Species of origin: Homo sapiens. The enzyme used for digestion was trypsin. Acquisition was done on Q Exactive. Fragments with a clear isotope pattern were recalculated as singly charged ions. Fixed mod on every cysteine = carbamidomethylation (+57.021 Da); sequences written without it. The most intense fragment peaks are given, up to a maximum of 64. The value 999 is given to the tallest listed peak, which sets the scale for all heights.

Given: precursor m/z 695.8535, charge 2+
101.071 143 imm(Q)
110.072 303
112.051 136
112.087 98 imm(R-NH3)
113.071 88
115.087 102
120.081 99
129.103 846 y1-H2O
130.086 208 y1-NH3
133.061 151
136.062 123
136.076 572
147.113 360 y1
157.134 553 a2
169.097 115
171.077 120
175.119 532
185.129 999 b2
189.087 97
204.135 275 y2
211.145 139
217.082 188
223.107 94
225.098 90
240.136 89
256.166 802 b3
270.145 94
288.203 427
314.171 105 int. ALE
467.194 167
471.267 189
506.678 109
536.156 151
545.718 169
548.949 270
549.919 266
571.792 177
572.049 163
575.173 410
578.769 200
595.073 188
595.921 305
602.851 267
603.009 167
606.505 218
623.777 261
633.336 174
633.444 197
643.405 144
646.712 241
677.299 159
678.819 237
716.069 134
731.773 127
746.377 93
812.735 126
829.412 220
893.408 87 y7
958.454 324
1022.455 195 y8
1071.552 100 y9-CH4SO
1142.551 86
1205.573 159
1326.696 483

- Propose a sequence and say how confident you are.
  LAALEEQRM(ox)EGK (secure)

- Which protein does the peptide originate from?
  Pescadillo homolog (PES1, O00541), residues 496 to 507.